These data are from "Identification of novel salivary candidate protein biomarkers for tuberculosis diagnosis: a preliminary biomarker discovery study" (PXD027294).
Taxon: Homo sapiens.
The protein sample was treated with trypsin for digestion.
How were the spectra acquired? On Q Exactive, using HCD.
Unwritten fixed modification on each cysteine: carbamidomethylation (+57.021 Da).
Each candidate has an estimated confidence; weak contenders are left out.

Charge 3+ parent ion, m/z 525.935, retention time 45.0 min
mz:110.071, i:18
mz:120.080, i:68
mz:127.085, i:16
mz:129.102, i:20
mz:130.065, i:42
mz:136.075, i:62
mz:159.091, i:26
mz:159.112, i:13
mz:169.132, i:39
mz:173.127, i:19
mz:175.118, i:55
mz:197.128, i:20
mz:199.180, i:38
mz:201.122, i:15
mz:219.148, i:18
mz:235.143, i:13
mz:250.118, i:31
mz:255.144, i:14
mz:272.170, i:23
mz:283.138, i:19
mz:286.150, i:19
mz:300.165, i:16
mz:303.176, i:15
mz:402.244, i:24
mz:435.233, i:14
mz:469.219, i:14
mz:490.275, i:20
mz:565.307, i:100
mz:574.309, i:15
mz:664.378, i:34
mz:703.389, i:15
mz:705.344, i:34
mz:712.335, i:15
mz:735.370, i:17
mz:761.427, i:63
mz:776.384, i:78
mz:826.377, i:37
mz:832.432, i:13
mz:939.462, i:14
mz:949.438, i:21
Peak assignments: 175.12 -> y1 +R, 303.18 -> y2 +Q, 402.24 -> y3 +V, 565.31 -> y4 +Y, 664.38 -> y5 +V, 761.43 -> y6 +P, 300.17 -> b2 +QK[+43.0058], 286.15 -> y2-NH3, 283.14 -> b2-NH3, 469.22 -> b3-NH3, 272.17 -> a2, 169.13 -> int PV-CO, 197.13 -> int PV, 136.08 -> imm(Y), 159.09 -> imm(W)
Leading candidate: QK[+43.0058]WEAEPVYVQR
Confidence: 85%
PTMs: carbamylation on K2
Calculated monoisotopic mass: 1574.7841 Da
Explained intensity: 46%
Backbone bonds with an ion: 7 of 11
Protein's organism: Homo sapiens
Measured neutral mass: 1574.783 Da
Order taken from the database: Q1-K2, W3-E6